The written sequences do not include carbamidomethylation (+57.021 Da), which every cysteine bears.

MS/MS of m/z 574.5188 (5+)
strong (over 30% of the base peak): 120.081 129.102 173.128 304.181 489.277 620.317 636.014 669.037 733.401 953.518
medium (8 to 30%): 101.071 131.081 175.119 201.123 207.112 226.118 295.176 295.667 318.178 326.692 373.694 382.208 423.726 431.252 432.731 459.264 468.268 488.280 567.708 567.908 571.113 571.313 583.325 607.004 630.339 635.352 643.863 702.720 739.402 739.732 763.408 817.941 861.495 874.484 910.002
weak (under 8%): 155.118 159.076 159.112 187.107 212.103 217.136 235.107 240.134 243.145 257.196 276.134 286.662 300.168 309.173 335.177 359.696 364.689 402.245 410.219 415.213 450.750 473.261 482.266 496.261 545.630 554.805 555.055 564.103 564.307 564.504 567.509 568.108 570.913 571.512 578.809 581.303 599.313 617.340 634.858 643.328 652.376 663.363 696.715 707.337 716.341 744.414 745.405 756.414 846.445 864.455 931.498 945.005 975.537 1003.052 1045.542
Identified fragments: {"101.07": "immonium Q", "120.08": "immonium F", "129.10": "b2++", "131.08": "int. SA-CO", "159.08": "int. SA", "159.11": "int. VS-CO", "173.13": "int. TV-CO", "175.12": "y1", "187.11": "int. VS", "201.12": "int. TV", "207.11": "int. SF-CO", "235.11": "int. SF", "243.15": "int. NK", "257.20": "b2", "276.13": "int. FQ", "309.17": "b6-H2O++", "318.18": "b6++", "373.69": "b7-NH3++", "382.21": "b7++", "402.25": "y3", "423.73": "b8-H2O++", "431.25": "y7++", "432.73": "b8++", "473.26": "b9-H2O++", "482.27": "b9++", "488.28": "b5", "489.28": "y4", "545.63": "y13+++", "570.91": "parent-H2O^5", "571.11": "parent-NH3^5", "571.31": "parent-NH3^5 iso1", "571.51": "parent-NH3^5 iso2", "583.33": "y14+++", "607.00": "y15+++", "617.34": "b6-H2O", "620.32": "y5", "635.35": "b6", "636.01": "y16+++", "669.04": "y17+++", "702.72": "y18+++", "733.40": "y6", "744.41": "y12++", "745.41": "y19+++", "763.41": "b7", "817.94": "y13++", "846.45": "b8-H2O", "861.50": "y7", "864.46": "b8", "874.48": "y14++", "910.00": "y15++", "945.01": "y16-NH3++", "953.52": "y16++", "975.54": "y8", "1003.05": "y17++"}
Best hit: KKGSSFQTVSALFRENLNKLMSNLR (prob. 0.99)
Molecular formula: C125H210N38O37S | Explained intensity: 72% | Backbone bonds with an ion: 17 of 24 | Protein's organism: Homo sapiens

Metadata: The sample was sourced from Homo sapiens. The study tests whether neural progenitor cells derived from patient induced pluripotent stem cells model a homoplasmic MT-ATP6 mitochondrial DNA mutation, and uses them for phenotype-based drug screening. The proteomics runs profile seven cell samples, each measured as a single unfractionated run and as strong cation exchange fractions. The peptides come from proteins digested with trypsin. The technique used to fragment the peptides was HCD.